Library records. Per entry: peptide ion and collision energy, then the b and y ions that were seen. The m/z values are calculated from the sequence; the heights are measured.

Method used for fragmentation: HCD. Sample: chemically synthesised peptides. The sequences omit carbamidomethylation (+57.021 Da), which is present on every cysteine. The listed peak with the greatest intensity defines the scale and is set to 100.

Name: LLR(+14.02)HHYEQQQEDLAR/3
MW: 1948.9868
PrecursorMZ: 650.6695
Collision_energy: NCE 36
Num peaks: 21
175.12 72 y_1
246.16 11 y_2
336.21 80 b_5++
359.24 83 y_3
397.29 52 b_3
417.74 42 b_6++
474.27 39 y_4
482.26 78 b_7++
534.35 79 b_4
546.29 21 b_8++
603.31 63 y_5
610.32 16 b_9++
671.41 100 b_5
731.37 91 y_6
796.38 19 b_12++
834.47 19 b_6
859.43 38 y_7
963.52 22 b_7
987.49 43 y_8
1116.53 50 y_9
1279.59 45 y_10

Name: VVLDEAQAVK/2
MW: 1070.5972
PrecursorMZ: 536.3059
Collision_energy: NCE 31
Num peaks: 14
147.11 4 y_1
199.14 48 b_2
246.18 2 y_2
312.23 3 b_3
317.22 5 y_3
427.26 2 b_4
437.24 6 y_8++
445.28 3 y_4
486.77 1 y_9++
516.31 8 y_5
645.36 14 y_6
760.38 37 y_7
873.47 100 y_8
972.54 8 y_9

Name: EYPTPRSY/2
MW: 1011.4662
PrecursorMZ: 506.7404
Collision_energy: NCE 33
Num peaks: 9
182.08 46 y_1
261.64 2 y_4++
293.11 6 b_2
360.69 36 y_6++
425.21 3 y_3
522.27 100 y_4
623.31 29 y_5
720.37 96 y_6
831.40 17 b_7

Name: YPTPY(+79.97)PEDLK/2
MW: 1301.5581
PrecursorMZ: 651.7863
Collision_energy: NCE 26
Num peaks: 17
147.11 24 y_1
260.20 86 y_2
261.12 34 b_2
362.17 50 b_3
375.22 5 y_3
471.20 61 y_7++
521.73 59 y_8++
570.25 86 y_9++
601.32 15 y_5
702.25 5 b_5
844.35 5 y_6
928.35 3 b_7
941.40 100 y_7
1042.45 48 y_8
1043.38 57 b_8
1139.50 5 y_9
1156.46 10 b_9

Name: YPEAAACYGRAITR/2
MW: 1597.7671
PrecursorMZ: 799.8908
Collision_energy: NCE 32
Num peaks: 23
175.12 62 y_1
261.12 27 b_2
276.17 9 y_2
390.17 21 b_3
460.29 19 y_4
461.20 19 b_4
532.24 11 b_5
534.27 3 y_9++
569.79 5 y_10++
603.28 4 b_6
605.31 100 y_11++
662.31 5 b_12++
669.83 21 y_12++
718.36 90 y_13++
763.31 3 b_7
836.47 5 y_7
996.50 5 y_8
1067.54 5 y_9
1138.58 5 y_10
1209.62 3 y_11
1323.61 9 b_12
1338.66 4 y_12
1424.66 19 b_13

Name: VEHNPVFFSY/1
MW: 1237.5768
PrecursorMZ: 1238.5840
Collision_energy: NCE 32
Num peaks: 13
269.11 6 y_2
366.18 62 b_3
416.18 3 y_3
480.22 100 b_4
563.25 4 y_4
577.27 23 b_5
676.34 33 b_6
759.37 33 y_6
823.41 24 b_7
873.41 5 y_7
970.48 16 b_8
1010.47 7 y_8
1057.51 4 b_9

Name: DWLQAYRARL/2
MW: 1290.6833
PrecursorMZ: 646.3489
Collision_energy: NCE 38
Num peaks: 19
132.10 2 y_1
288.20 3 y_2
302.11 100 b_2
339.71 1 y_5++
359.24 8 y_3
375.22 2 y_6++
415.20 11 b_3
439.25 17 y_7++
495.80 8 y_8++
543.26 2 b_4
580.80 6 b_9++
588.84 48 y_9++
614.29 2 b_5
678.40 2 y_5
749.44 5 y_6
877.50 10 y_7
933.46 3 b_7
990.58 4 y_8
1004.49 2 b_8

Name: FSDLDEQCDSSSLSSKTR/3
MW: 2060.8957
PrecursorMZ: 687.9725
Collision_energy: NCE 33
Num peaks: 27
175.12 36 y_1
235.11 47 b_2
276.17 29 y_2
289.67 4 y_5++
350.13 85 b_3
404.26 16 y_3
433.24 5 y_8++
463.22 5 b_4
476.76 13 y_9++
491.29 31 y_4
534.27 5 y_10++
578.25 7 b_5
578.33 93 y_5
614.29 45 y_11++
678.31 47 y_12++
691.41 37 y_6
742.84 55 y_13++
778.44 59 y_7
800.35 100 y_14++
856.89 30 y_15++
865.47 65 y_8
914.40 55 y_16++
952.51 70 y_9
957.92 50 y_17++
1067.53 61 y_10
1227.56 74 y_11
1355.62 7 y_12